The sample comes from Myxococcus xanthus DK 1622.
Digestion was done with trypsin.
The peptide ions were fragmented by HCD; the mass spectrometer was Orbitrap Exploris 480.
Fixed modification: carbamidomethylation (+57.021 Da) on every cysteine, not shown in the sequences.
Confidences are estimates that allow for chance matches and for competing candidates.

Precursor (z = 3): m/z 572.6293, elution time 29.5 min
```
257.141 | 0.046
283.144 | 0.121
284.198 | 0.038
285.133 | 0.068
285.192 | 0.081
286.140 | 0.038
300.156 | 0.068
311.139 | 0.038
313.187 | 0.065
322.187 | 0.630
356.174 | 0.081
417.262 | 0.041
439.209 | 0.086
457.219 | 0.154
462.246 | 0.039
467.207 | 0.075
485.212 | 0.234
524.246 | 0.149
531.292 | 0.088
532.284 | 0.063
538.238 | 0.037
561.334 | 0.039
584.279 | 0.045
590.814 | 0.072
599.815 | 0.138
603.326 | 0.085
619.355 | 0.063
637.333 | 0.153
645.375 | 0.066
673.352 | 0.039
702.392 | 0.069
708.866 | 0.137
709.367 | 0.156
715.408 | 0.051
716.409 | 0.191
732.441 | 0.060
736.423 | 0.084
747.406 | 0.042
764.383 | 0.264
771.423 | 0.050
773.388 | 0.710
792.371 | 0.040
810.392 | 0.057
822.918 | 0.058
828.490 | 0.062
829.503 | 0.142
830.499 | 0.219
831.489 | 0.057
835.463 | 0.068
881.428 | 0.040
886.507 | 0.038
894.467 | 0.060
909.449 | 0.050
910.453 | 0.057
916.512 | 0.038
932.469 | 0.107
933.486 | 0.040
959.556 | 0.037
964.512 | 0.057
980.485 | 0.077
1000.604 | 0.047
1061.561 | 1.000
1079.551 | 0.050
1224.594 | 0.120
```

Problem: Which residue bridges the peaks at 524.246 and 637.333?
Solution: Observed 113.087, residue mass 113.084, matched to leucine or isoleucine (L/I).

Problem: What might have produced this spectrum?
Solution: AVEAFHPEVVISDFR
Assignment confidence: 99%

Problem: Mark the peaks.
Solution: 257.141 (int. FH-28) | 285.133 (int. FH) | 300.156 (b_3) | 322.187 (y_2) | 356.174 (int. AFH) | 485.212 (int. EAFH) | 524.246 (y_4) | 531.292 (y_9(2+)) | 590.814 (y_10-18(2+)) | 599.815 (y_10(2+)) | 637.333 (y_5) | 673.352 (y_11(2+)) | 708.866 (y_12(2+)) | 709.367 (y_12(2+) M+1) | 764.383 (y_13-18(2+)) | 773.388 (y_13(2+)) | 822.918 (y_14(2+)) | 835.463 (y_7) | 964.512 (y_8) | 980.485 (b_9) | 1061.561 (y_9) | 1079.551 (b_10)

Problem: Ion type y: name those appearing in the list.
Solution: y2, y4, y5, y7, y8, y9, y10, y11, y12, y13 and y14.

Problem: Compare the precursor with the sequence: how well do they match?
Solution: That is an error of -1.0 ppm, since the calculated m/z is 572.6299.

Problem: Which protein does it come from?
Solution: histidine kinase (hsfB, Q1D1F8), residues 56 to 70.